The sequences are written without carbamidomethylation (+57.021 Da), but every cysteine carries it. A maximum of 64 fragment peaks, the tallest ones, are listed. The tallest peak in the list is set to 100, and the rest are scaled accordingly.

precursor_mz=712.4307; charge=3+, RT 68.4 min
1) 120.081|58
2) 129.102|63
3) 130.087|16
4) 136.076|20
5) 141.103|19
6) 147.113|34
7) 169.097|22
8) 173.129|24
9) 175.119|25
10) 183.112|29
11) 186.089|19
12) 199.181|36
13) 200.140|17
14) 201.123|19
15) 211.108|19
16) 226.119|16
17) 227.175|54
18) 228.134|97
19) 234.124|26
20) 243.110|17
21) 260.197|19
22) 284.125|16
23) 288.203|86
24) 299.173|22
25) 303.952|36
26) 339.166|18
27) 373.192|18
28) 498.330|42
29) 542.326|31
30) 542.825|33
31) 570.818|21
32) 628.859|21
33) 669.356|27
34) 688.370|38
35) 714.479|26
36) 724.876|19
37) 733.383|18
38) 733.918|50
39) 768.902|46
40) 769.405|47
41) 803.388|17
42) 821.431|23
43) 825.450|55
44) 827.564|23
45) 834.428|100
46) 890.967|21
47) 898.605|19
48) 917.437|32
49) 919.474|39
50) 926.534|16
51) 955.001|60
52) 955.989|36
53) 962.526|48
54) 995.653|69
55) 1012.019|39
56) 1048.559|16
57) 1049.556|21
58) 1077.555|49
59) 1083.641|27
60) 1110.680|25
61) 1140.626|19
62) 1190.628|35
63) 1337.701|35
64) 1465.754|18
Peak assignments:
m/z 147.113: y1 +K
m/z 260.197: y2 +I
m/z 714.479: y6
m/z 827.564: y7 +I
m/z 898.605: y8 +A
m/z 995.653: y9 +P
m/z 498.330: y9^2
m/z 1110.680: y10 +D
m/z 129.102: b2^2 +KK
m/z 926.534: b8
m/z 1140.626: b10 +VD
m/z 570.818: b10^2
m/z 130.087: y1-17
m/z 284.125: int. DPA
Possible identities:
1) KKEVVLDNVDPAILDLIIK	0.99
PTMs: none
Formula: C98H171N23O29
Monoisotopic mass: 2134.2613 Da
Intensity explained: 19%
Protein match: Kelch-like protein 41 (KLHL41, O60662)
Protein positions: 71-89
Neutral mass: 2134.270 Da

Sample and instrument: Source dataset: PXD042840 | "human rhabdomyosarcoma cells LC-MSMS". The analysed material came from Homo sapiens. Enzyme: trypsin. The fragmentation method was HCD, and the measurements were made on Q Exactive HF.